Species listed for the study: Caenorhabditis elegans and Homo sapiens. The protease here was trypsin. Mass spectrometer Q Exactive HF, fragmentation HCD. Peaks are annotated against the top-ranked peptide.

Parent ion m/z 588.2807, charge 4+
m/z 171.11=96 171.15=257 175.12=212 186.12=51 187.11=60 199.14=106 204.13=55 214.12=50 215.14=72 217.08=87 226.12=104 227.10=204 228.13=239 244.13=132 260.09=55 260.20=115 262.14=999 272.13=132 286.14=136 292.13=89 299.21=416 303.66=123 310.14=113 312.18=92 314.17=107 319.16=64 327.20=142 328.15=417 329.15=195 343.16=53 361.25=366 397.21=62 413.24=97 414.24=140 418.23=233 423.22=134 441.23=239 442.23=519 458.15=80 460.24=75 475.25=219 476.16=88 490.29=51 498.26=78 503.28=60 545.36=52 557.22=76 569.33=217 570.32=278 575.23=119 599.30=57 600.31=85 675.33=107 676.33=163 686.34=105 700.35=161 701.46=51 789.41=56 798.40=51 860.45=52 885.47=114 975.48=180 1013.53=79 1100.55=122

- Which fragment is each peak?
  175.12 → y1+ +R
312.18 → y2+ +H
498.26 → y3+ +W
599.30 → y4+ +T
700.35 → y5+ +T
885.47 → y6+ +K[Carbamidomethyl]
1013.53 → y7+ +Q
1100.55 → y8+ +S
600.31 → y9++ +V
686.34 → y11++ +GD
260.09 → b3+ +SGD
476.16 → b5+ +SE
575.23 → b6+ +V
798.40 → y13-NH3++
458.15 → b5-H2O+
557.22 → b6-H2O+

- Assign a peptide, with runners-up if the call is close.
  SGDSEVYQLGDVSQK[Carbamidomethyl]TTWHR
Estimated probability: 0.90